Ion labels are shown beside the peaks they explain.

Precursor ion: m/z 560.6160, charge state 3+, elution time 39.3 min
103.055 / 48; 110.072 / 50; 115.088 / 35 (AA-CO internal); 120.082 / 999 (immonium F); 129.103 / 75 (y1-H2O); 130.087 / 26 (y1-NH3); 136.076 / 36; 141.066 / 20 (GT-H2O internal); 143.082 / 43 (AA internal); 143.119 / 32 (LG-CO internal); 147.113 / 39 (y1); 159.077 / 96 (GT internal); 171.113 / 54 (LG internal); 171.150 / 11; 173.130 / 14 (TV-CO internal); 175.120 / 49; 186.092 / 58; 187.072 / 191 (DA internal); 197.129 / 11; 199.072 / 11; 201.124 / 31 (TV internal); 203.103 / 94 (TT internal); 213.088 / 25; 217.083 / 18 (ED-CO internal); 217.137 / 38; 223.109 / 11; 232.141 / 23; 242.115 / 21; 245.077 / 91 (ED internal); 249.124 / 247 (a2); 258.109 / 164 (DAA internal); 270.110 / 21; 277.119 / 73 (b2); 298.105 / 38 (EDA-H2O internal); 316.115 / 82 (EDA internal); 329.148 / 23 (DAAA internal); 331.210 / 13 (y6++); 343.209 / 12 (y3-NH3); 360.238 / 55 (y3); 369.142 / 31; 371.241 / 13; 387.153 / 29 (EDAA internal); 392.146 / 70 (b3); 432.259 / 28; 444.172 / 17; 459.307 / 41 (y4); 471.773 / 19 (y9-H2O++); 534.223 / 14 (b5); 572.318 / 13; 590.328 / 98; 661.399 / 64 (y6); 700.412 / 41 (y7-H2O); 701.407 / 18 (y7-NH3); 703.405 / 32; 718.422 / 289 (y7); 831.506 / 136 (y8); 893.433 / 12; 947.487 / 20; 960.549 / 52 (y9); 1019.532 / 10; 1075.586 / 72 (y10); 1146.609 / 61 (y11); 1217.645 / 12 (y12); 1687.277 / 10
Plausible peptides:
1. FEDAAADELGTTVGRK: 99%
Chemical formula: C71H114N20O27 | Calculated mass: 1678.8162 Da | Explained intensity: 83% | Bonds covered: 12 of 15 | From protein: DEAD/DEAH box helicase (FUT82_12490, A0AAE6M970) | Position in protein: 499-514 | Neutral mass: 1678.826 Da | Order taken from the database: F1-E2, G14-R15

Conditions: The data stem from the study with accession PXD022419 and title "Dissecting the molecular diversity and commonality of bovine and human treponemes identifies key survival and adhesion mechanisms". Sample conditions: material: cell pellet. Protein cleavage by trypsin. Recorded on Q Exactive.